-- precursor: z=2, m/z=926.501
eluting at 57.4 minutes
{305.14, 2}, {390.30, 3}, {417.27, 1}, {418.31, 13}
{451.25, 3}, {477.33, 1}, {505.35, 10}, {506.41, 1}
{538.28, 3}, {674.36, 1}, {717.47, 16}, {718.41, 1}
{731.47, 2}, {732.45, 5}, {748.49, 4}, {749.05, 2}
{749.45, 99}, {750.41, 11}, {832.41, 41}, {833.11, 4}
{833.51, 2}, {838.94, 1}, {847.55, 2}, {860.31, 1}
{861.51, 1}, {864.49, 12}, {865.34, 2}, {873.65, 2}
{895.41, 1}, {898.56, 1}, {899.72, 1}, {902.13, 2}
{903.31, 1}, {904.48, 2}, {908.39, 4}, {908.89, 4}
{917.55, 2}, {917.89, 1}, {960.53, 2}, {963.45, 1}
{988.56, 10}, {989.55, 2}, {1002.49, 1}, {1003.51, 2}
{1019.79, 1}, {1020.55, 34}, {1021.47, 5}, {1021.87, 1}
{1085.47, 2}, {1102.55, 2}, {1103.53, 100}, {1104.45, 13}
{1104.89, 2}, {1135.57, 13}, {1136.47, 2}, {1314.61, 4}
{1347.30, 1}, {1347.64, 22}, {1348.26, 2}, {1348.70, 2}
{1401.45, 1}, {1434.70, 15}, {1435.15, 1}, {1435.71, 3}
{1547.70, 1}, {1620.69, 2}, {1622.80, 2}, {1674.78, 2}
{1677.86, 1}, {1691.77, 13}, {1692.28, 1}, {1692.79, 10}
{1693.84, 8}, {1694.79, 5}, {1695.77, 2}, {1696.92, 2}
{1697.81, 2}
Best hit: (tmtpro)-LSPDDGVDPNSK(tmtpro)
Conf.: 99%
Mods: a TMTpro tag on the N-terminus and a TMTpro tag on K12
Molecular formula: C67[13C]14H132N16[15N]4O28
Calculated monoisotopic mass: 1850.9871 Da
Intensity explained: 79%
Backbone bonds with an ion: 8 of 11
Protein: Lipoprotein (KY5_7457, A0A291QM08)
Residues: 74-85
Species: Streptomyces formicae
Residues the ladder does not order: P3-D4, G6-V7, P9-N10
Marked peaks: {"451.25": "y1", "538.28": "y2", "749.45": "y4", "864.49": "y5", "1020.55": "y7", "1135.57": "y8", "1347.64": "y10", "1434.70": "y11", "418.31": "b1", "505.35": "b2", "717.47": "b4", "832.41": "b5", "988.56": "b7", "1103.53": "b8", "1314.61": "b10", "732.45": "y4-NH3", "390.30": "a1", "960.53": "a7", "917.55": "p-H2O^2+", "506.41": "b2 iso1", "718.41": "b4 iso1", "750.41": "y4 iso1", "865.34": "y5 iso1", "989.55": "b7 iso1", "1021.47": "y7 iso1", "1104.45": "b8 iso1", "1136.47": "y8 iso1"}

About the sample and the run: Sample species: Streptomyces formicae. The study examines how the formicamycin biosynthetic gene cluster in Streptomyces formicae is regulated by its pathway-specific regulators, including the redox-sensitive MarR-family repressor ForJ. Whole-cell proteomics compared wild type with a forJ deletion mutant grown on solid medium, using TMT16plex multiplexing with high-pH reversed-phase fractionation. Sample details: material: whole-cell biomass; medium: SFM agar; time: 5 days growth. Digestion of the proteins employed trypsin. Fragmentation was carried out by CID, with Orbitrap Eclipse as the instrument. Low-resolution MS/MS; allow 0.5 m/z on fragment masses.